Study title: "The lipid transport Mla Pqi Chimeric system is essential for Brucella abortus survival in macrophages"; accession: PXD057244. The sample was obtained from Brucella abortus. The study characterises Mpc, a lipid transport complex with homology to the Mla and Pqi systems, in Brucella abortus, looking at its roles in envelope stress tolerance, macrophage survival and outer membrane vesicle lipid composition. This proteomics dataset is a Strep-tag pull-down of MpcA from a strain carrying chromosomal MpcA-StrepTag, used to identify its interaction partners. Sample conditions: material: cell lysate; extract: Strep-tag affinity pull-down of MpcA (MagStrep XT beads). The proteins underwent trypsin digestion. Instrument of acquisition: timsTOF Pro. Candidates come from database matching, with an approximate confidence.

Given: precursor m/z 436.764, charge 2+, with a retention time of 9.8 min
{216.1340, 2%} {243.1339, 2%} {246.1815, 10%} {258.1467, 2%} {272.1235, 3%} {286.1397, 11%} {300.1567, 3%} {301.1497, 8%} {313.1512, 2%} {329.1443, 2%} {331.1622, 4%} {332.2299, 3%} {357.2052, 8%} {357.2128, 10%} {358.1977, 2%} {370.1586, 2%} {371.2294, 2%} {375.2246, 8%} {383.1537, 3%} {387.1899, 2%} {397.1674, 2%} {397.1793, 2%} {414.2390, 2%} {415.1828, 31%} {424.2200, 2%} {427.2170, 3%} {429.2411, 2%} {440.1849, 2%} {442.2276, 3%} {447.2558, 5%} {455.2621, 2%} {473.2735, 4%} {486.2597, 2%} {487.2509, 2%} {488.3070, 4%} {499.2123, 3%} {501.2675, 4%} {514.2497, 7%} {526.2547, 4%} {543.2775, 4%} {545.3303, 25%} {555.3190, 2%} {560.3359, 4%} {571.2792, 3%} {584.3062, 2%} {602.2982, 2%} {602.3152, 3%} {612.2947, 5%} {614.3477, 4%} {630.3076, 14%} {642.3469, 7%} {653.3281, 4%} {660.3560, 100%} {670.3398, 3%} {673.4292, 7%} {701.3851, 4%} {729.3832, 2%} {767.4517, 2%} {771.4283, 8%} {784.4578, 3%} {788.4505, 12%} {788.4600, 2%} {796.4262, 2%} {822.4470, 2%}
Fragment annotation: y3 (332.2299), y4 (447.2558), y5 (560.3359), y6 (673.4292), y4-H2O (429.2411), y7-NH3 (784.4578)
Suggested sequence: AQLIDGKK
Certainty: strong
Chemical formula: C38H69N11O12; Calculated monoisotopic mass: 871.5127 Da; Matched intensity: 6%; Cleavages seen: 4 of 7; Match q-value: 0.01; Taxon: Brucella abortus; Measured neutral mass: 871.513 Da; Stretches of unproven order: A1-Q2, G6-K8